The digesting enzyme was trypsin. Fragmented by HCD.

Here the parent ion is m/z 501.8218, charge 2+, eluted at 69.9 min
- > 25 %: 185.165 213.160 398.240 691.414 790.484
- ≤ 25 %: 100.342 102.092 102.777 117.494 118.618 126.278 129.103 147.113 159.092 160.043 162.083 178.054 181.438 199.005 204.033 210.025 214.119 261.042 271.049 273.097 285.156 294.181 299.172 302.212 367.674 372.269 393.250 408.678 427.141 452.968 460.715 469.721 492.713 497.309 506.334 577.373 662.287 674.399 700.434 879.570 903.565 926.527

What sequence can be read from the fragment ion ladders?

Converting the precursor at m/z 501.8218 (2+) to neutral mass gives 1001.629 Da.

y series read C-terminus first; origin at water plus a proton (19.018):
y1 147.113: +128.095 = K
y2 294.181: +147.068 = F
y3 393.250: +99.069 = V
y4 506.334: +113.084 = L/I
y5 577.373: +71.039 = A
y6 691.414: +114.041 = N
y7 790.484: +99.070 = V
y8 903.565: +113.081 = L/I
Whole peptide (MH+) minus the last y ion: 99.07 = V

Beginning at a proton (1.007), read the b ions from the N-terminus:
b2 213.160: +212.153 = a gap that fits L/I + V (order open)
b ion 497.309: +284.149 = a gap that fits Q + R (order open)

So the match is VLVNAIVFK, and its mass works out to 1001.627 Da. The mass differences alone cannot distinguish L from I.

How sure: very high
Peak labels: 129.103 [y1-H2O]; 147.113 [y1]; 185.165 [a2]; 213.160 [b2]; 214.119 [VN internal]; 285.156 [VNA internal]; 294.181 [y2]; 299.172 [NAI internal]; 393.250 [y3]; 398.240 [LVNA internal]; 497.309 [b5]; 506.334 [y4]; 577.373 [y5]; 691.414 [y6]; 790.484 [y7]; 903.565 [y8]